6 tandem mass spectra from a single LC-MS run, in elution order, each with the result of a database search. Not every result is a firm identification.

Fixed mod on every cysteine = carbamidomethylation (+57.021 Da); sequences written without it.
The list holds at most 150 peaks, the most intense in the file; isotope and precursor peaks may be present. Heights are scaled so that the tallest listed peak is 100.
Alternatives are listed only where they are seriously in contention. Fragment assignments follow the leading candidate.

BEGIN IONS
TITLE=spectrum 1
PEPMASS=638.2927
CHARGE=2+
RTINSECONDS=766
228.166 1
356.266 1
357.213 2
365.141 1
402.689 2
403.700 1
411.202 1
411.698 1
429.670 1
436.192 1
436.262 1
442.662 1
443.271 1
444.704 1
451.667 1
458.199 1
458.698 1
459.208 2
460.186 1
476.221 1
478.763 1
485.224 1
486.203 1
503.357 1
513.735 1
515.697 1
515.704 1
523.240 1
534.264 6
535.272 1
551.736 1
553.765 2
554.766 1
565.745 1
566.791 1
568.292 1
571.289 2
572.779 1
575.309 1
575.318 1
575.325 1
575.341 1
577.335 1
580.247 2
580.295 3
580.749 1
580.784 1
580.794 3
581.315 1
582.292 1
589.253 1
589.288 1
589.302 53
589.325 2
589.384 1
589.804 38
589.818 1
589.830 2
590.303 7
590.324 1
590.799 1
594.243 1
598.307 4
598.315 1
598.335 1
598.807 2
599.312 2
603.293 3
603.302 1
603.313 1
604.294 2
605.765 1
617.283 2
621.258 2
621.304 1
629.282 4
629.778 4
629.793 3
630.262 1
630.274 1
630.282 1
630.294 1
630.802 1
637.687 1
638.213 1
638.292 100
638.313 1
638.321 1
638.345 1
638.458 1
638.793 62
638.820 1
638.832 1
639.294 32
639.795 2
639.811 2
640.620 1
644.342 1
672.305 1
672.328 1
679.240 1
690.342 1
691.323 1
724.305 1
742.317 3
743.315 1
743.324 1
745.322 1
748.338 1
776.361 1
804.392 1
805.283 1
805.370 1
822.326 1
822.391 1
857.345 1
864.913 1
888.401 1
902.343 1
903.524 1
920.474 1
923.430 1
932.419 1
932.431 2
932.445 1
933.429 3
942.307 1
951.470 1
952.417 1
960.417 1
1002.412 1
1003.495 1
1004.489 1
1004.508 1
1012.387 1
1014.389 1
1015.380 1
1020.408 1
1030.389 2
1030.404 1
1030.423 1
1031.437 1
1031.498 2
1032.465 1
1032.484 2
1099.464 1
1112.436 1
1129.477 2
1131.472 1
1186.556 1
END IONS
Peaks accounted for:
y3-NH3	357.21
b7-H3PO4(2+)	402.69
b8(2+)	515.70
b4	534.26
b4 13C	535.27
y5	575.32
y9-NH3(2+)	580.25
y9-NH3(2+) 13C	580.75
prec-H3PO4(2+)	589.30
prec-H3PO4(2+) 13C	589.80
prec-H3PO4(2+) 13C2	590.30
prec-H3PO4(2+) 13C3	590.80
b5-H3PO4	603.29
b5-H3PO4 13C	604.29
prec-H2O(2+)	629.28
prec-NH3(2+)	629.78
prec-NH3(2+) 13C	630.27
prec(2+)	638.29
y6-H3PO4	644.34
y6-H2O	724.31
y6	742.32
y6 13C	743.32
y6 13C	743.32
y7	857.35
b7	902.34
b8-H3PO4	932.43
a8	1002.41
b8-H2O	1012.39
y8	1020.41
b8	1030.40
b9-H3PO4	1031.50
b9-NH3	1112.44
b9	1129.48
Peptide call: VRYDS(ph)SNQVK
Est. probability: 60%
Runners-up: VRYDSS(ph)NQVK - 35%
The doubt is over which residue is modified.
Protein: Methyl-CpG-binding domain protein 3 (MBD3, O95983) | Neutral mass: 1274.571 Da

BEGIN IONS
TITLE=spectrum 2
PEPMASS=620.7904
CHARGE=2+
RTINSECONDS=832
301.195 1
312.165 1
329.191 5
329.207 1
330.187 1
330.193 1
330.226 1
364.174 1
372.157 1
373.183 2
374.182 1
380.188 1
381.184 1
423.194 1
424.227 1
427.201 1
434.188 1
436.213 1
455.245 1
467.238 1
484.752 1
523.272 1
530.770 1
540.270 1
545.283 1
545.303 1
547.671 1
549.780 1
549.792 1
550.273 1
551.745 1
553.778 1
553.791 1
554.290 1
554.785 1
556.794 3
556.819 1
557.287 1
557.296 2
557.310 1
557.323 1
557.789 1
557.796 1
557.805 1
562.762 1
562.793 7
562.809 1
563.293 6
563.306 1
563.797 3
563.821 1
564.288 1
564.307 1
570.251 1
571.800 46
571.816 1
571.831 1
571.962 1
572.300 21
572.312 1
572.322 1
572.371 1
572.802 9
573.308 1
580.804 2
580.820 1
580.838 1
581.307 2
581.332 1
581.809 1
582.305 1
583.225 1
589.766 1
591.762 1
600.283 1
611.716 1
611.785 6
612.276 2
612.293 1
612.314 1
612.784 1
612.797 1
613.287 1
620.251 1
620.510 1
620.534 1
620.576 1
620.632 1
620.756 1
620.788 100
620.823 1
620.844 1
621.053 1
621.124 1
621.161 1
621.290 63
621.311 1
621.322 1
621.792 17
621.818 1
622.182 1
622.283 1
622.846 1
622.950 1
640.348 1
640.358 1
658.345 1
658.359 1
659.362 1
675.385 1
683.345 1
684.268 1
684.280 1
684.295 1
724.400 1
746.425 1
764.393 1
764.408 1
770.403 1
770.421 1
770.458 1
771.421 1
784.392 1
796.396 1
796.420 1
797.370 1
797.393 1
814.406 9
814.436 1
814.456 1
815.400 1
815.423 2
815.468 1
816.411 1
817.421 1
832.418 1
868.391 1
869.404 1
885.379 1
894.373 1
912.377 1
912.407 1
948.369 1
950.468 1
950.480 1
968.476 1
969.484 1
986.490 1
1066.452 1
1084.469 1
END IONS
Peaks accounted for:
y3-NH3	312.17
y3	329.19
y3 13C	330.19
b3	373.18
b5-NH3	540.27
b5	557.31
prec-H3PO4(2+)	571.80
y5	583.23
prec-H2O(2+)	611.79
prec-NH3(2+)	612.28
prec-NH3(2+) 13C	612.78
prec-NH3(2+) 13C2	613.29
prec(2+)	620.79
b6-H2O	640.35
b6	658.35
y6	684.27
y8-H3PO4	770.42
y8-H3PO4 13C	771.42
b8-H3PO4	814.41
y8	868.39
b8-H2O	894.37
b8	912.38
b10-H3PO4	968.48
y10-H3PO4	986.49
b10	1066.45
y10	1084.47
Peptide call: RTDALTSS(ph)PGR
Est. probability: 75%
Runners-up: RTDALTS(ph)SPGR - 15%
The doubt is over which residue is modified.
Protein: DNA replication licensing factor MCM2 (MCM2, P49736) | Neutral mass: 1239.566 Da

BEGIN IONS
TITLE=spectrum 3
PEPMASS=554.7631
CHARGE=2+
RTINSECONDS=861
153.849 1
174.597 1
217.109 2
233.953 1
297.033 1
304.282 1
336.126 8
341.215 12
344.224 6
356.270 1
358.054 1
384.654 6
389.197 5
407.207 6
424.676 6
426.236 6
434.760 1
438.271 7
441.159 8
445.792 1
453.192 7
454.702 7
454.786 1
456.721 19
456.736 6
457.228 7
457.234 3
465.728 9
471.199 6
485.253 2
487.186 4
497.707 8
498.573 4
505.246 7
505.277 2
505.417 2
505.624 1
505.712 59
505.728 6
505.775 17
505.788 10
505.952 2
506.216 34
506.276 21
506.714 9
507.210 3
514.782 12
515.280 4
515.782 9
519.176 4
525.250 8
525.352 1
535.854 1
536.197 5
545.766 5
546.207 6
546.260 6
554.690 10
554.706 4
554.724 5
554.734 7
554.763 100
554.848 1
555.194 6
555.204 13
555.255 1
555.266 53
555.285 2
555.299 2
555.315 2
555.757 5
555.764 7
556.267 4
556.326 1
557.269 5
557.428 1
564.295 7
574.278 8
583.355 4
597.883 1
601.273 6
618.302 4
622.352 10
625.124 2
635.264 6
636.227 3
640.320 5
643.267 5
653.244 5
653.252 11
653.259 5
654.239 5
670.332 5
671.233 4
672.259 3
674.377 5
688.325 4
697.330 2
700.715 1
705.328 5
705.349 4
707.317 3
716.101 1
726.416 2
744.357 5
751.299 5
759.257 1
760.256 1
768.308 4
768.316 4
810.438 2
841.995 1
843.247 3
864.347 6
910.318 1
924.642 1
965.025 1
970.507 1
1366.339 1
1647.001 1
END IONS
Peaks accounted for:
b5(2+)	336.13
y3	341.22
b6(2+)	384.65
b3-H3PO4	389.20
b7-NH3(2+)	424.68
y4	438.27
prec-H3PO4(2+)	505.78
prec-H2O(2+)	545.77
prec-NH3(2+)	546.26
prec(2+)	554.76
y6	622.35
b5-H2O	653.24
b5-NH3	654.24
b6-H3PO4	670.33
b6	768.31
Peptide call: RYS(ph)PSPPPK
Est. probability: 80%
Neutral mass: 1107.512 Da

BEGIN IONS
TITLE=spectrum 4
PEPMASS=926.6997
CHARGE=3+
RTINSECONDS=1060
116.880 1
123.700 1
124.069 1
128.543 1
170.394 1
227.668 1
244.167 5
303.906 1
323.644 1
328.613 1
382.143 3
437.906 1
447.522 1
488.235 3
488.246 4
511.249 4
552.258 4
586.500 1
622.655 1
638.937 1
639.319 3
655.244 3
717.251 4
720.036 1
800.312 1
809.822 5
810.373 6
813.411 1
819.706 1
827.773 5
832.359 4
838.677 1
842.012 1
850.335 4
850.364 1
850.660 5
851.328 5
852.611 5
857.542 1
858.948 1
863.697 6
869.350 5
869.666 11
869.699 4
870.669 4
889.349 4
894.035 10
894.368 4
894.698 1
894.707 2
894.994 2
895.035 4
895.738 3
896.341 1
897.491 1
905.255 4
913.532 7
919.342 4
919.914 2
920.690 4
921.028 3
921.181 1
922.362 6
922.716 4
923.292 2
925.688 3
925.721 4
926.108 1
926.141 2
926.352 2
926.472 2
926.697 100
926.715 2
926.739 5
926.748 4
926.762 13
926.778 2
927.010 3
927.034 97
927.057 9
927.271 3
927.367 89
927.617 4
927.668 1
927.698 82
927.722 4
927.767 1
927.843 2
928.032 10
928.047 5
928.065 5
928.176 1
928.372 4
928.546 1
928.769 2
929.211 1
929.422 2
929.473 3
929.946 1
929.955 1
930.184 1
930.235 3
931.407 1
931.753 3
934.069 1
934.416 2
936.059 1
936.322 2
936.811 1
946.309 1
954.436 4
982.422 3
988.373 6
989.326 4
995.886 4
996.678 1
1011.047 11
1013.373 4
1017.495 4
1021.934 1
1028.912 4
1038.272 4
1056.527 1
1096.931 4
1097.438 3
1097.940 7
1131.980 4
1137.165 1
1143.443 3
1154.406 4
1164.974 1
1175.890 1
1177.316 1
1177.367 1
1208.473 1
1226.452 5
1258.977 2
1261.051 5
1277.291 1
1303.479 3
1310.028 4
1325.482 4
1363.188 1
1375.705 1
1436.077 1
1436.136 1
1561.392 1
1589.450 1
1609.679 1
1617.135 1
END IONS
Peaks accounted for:
y4	488.24
b6	511.25
b7	639.32
y5	655.24
y14(2+)	827.77
y23(3+)	850.34
y8-H3PO4	889.35
prec-H3PO4(3+)	894.04
prec-H3PO4(3+) 13C	894.37
prec-H3PO4(3+) 13C2	894.70
prec-H3PO4(3+) 13C2	894.71
prec-H3PO4(3+) 13C3	895.04
prec-H2O(3+)	920.69
prec-H2O(3+) 13C	921.03
prec(3+)	926.70
b10	954.44
b20(2+)	982.42
y18(2+)	1013.37
b22-H3PO4(2+)	1096.93
b22-H3PO4(2+) 13C	1097.44
b22-H3PO4(2+) 13C2	1097.94
y22(2+)	1226.45
b24(2+)	1258.98
y24(2+)	1303.48
Peptide call: ATGPPSQNSNIGTGRGS(ph)EGDCS(ph)PEDK
Est. probability: 65%
Runners-up: ATGPPSQNSNIGT(ph)GRGSEGDCS(ph)PEDK - 20%
The doubt is over which residue is modified.
Protein: G patch domain-containing protein 8 (GPATCH8, Q9UKJ3) | Neutral mass: 2777.077 Da

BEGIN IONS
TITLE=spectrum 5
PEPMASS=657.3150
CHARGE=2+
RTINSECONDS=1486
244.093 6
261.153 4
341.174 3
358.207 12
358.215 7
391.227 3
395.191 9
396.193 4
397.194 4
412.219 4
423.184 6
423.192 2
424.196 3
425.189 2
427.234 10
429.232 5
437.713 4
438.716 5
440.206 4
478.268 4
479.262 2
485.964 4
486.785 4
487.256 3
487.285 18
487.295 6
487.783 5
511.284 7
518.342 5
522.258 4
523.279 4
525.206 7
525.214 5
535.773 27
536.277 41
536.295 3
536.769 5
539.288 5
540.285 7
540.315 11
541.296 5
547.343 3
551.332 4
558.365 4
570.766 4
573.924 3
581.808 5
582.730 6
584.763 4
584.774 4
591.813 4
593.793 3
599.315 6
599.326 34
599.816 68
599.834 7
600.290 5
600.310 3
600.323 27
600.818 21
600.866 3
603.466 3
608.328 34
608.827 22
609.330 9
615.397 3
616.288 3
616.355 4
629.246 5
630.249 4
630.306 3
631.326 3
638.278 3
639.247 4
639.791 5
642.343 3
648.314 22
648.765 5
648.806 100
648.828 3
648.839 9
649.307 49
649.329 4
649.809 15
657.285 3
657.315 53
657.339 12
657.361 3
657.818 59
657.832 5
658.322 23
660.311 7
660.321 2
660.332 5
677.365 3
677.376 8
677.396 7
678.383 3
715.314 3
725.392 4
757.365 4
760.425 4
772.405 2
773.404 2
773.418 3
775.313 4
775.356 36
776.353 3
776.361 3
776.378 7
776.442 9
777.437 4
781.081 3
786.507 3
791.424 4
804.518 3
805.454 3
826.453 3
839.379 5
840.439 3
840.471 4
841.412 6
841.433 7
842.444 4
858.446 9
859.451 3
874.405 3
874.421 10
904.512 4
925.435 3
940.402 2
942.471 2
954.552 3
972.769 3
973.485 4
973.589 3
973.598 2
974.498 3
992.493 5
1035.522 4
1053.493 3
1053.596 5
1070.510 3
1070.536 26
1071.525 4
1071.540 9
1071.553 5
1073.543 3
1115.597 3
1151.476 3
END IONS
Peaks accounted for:
b2	244.09
y2	261.15
y3	358.21
a4	412.22
b4-NH3	423.18
y4-H3PO4	427.23
y7(2+)	437.71
b4	440.21
y9-H3PO4(2+)	486.79
y8(2+)	487.26
a5	511.28
b5-NH3	522.26
y4	525.21
y9(2+)	535.77
b5	539.29
y5-H3PO4	540.32
y10-NH3(2+)	584.77
prec-H3PO4(2+)	608.33
prec-H3PO4(2+) 13C	608.83
prec-H3PO4(2+) 13C2	609.33
y5	638.28
prec-H2O(2+)	648.31
prec-NH3(2+)	648.81
prec-NH3(2+) 13C	649.31
prec-NH3(2+) 13C2	649.81
prec(2+)	657.32
prec(2+) 13C	657.82
prec(2+) 13C2	658.32
y6-H3PO4	677.38
y6-H3PO4 13C	678.38
b7-NH3	772.41
y6	775.36
y6 13C	776.35
y6 13C	776.36
y7-H3PO4	776.44
b8-H3PO4	858.45
b8-H3PO4 13C	859.45
y7	874.42
y8	973.49
b9	1053.49
y9	1070.54
y9 13C	1071.54
Peptide call: QDPVVHLS(ph)PNK
Est. probability: 99%
Protein: Signal-induced proliferation-associated 1-like protein 1 (SIPA1L1, O43166) | Neutral mass: 1312.615 Da | Order not fixed by the main ion series: Q1-D2, N10-K11

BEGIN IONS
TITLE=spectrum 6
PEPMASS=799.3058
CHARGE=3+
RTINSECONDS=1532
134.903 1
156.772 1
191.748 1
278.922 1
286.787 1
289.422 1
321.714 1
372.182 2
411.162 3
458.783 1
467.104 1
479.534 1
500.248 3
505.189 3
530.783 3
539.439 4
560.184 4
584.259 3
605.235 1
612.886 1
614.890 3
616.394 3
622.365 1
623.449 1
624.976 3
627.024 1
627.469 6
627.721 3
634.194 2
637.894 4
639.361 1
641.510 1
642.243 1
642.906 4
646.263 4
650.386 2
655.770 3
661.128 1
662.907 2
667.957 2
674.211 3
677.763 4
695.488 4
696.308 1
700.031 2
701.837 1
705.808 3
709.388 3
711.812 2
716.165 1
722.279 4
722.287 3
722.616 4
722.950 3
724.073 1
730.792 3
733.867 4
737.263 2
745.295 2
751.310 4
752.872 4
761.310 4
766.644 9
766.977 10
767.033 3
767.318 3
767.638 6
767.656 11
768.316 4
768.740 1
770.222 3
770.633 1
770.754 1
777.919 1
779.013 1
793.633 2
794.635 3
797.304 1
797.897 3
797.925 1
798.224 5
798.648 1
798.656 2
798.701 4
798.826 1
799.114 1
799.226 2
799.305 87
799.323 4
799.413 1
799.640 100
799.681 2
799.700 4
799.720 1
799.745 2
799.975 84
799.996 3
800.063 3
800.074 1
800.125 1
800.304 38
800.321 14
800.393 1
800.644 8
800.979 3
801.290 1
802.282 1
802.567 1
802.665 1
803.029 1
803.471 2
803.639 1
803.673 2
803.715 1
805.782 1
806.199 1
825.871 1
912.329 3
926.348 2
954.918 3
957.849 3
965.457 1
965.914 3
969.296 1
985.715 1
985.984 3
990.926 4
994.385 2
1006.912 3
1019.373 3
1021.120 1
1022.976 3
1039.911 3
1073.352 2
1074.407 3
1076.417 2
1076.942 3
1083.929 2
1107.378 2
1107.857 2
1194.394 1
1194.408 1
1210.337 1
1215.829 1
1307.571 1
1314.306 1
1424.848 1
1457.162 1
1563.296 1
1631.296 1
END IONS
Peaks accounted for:
y3	411.16
b5	642.24
y6	696.31
y13-H3PO4(2+)	705.81
y18(3+)	722.28
y18(3+) 13C	722.62
y18(3+) 13C2	722.95
prec-H3PO4(3+)	766.64
prec-H3PO4(3+) 13C	766.98
prec-H3PO4(3+) 13C2	767.32
prec-NH3(3+)	793.63
prec(3+)	799.31
prec(3+) 13C	799.64
y8	926.35
y16(2+)	957.85
b9	1074.41
b19-H3PO4(2+)	1076.42
y10	1194.39
Peptide call: CAHLCMDSVKTS(ph)DDEVGS(ph)PK
Est. probability: 55%
Runners-up: CAHLCMDSVKT(ph)SDDEVGS(ph)PK - 30%
The doubt is over which residue is modified.
Protein: Aftiphilin (AFTPH, Q6ULP2) | Neutral mass: 2394.896 Da

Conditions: The sample was obtained from Homo sapiens. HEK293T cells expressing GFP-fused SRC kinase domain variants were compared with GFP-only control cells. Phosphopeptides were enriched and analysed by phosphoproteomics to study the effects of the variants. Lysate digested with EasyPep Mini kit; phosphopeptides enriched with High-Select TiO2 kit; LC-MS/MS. Protease for the digest: trypsin.